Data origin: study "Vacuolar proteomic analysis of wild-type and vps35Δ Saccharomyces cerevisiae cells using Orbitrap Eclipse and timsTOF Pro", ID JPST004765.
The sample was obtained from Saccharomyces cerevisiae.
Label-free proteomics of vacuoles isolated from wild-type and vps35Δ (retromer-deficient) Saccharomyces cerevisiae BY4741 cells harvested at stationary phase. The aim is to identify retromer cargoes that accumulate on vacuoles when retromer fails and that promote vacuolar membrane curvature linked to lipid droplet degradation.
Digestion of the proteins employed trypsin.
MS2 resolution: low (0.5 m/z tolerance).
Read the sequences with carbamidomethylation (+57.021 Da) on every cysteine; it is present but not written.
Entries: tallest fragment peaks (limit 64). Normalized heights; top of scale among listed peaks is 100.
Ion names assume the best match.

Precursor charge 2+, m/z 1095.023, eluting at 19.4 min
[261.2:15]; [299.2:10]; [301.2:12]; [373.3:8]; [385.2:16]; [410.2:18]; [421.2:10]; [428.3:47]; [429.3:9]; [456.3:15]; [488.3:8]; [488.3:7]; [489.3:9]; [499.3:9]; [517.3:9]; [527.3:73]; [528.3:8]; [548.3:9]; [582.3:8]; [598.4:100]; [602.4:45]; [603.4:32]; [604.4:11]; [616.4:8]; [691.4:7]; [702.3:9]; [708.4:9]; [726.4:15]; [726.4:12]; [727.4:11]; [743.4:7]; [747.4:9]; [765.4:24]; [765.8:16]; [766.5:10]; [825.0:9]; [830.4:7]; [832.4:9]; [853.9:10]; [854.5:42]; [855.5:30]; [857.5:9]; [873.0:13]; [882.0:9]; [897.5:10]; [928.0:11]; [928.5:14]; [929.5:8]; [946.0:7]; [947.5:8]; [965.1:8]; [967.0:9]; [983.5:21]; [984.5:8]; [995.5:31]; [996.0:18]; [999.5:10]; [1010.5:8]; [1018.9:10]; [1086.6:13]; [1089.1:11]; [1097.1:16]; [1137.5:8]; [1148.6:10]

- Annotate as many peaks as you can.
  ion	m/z
y3	373.3
y4	488.3
y5	602.4
y6	765.4
y7	928.5
y15^2	946.0
y16^2	995.5
b3	299.2
b4	428.3
b5	527.3
b6	598.4
b7	726.4
b8	854.5
b9	983.5
y6-18	747.4
b4-18	410.2
b7-18	708.4
a5	499.3
b4 M+1	429.3
b5 M+1	528.3
y7 M+1	929.5
b9 M+1	984.5

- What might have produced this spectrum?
    AQVEVAQQEYDYYNDLLK, very high

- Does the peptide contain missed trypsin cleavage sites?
  No missed cleavages.

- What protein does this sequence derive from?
  Reduced viability upon starvation protein 167 (RVS167, P39743), residues 185 to 202.